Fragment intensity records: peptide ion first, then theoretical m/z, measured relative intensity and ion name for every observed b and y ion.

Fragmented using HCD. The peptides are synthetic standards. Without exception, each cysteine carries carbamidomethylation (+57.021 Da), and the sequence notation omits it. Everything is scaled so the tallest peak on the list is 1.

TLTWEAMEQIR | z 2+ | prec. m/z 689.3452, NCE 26
175.119 ... 0.090 <y1>
215.139 ... 0.440 <b2>
288.203 ... 0.060 <y2>
316.187 ... 0.240 <b3>
416.262 ... 0.110 <y3>
502.266 ... 0.020 <b4>
531.755 ... 0.090 <y8 2+>
545.304 ... 0.210 <y4>
582.279 ... 0.170 <y9 2+>
631.309 ... 0.040 <b5>
676.345 ... 0.340 <y5>
702.346 ... 0.030 <b6>
747.382 ... 0.790 <y6>
876.424 ... 1.000 <y7>
1062.504 ... 0.630 <y8>
1163.551 ... 0.690 <y9>
1203.571 ... 0.010 <b10>

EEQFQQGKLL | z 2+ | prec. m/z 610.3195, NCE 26
132.102 ... 0.361 <y1>
245.186 ... 0.861 <y2>
259.092 ... 0.250 <b2>
373.281 ... 0.222 <y3>
387.151 ... 0.556 <b3>
430.302 ... 0.889 <y4>
481.277 ... 0.250 <y8 2+>
488.230 ... 0.500 <b8 2+>
558.361 ... 0.611 <y5>
662.278 ... 0.222 <b5>
686.420 ... 0.389 <y6>
790.337 ... 0.278 <b6>
833.488 ... 1.000 <y7>
961.547 ... 0.528 <y8>
975.453 ... 0.278 <b8>
1088.537 ... 0.306 <b9>

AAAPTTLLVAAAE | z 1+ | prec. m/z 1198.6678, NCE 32
143.081 ... 0.067 <b2>
148.060 ... 0.044 <y1>
214.119 ... 0.222 <b3>
219.098 ... 0.078 <y2>
290.135 ... 0.022 <y3>
311.171 ... 0.111 <b4>
361.172 ... 0.044 <y4>
412.219 ... 0.089 <b5>
460.240 ... 0.022 <y5>
513.267 ... 0.300 <b6>
573.324 ... 0.022 <y6>
626.351 ... 1.000 <b7>
739.435 ... 0.933 <b8>
838.503 ... 0.645 <b9>
909.540 ... 0.244 <b10>
980.578 ... 0.056 <b11>

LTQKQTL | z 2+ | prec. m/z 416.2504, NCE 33
132.102 ... 1.000 <y1>
215.139 ... 0.510 <b2>
233.150 ... 0.310 <y2>
300.179 ... 0.130 <b5 2+>
343.198 ... 0.370 <b3>
361.208 ... 0.210 <y3>
471.293 ... 0.250 <b4>
489.303 ... 0.770 <y4>
599.351 ... 0.680 <b5>
617.362 ... 0.380 <y5>
700.399 ... 0.320 <b6>
718.409 ... 0.460 <y6>

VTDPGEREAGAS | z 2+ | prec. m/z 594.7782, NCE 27
106.050 ... 0.050 <y1>
177.087 ... 0.050 <y2>
201.123 ... 0.300 <b2>
234.108 ... 0.030 <y3>
305.146 ... 0.020 <y4>
316.150 ... 0.210 <b3>
413.203 ... 0.010 <b4>
437.207 ... 1.000 <y9 2+>
442.709 ... 0.030 <b8 2+>
478.228 ... 0.020 <b9 2+>
494.720 ... 0.340 <y10 2+>
506.738 ... 0.060 <b10 2+>
542.257 ... 0.180 <b11 2+>
545.244 ... 0.090 <y11 2+>
590.289 ... 0.060 <y6>
599.267 ... 0.010 <b6>
719.332 ... 0.020 <y7>
776.353 ... 0.100 <y8>
873.406 ... 1.000 <y9>
884.411 ... 0.030 <b8>
955.448 ... 0.060 <b9>
988.433 ... 0.450 <y10>
1012.469 ... 0.050 <b10>
1083.506 ... 0.030 <b11>
1089.481 ... 0.100 <y11>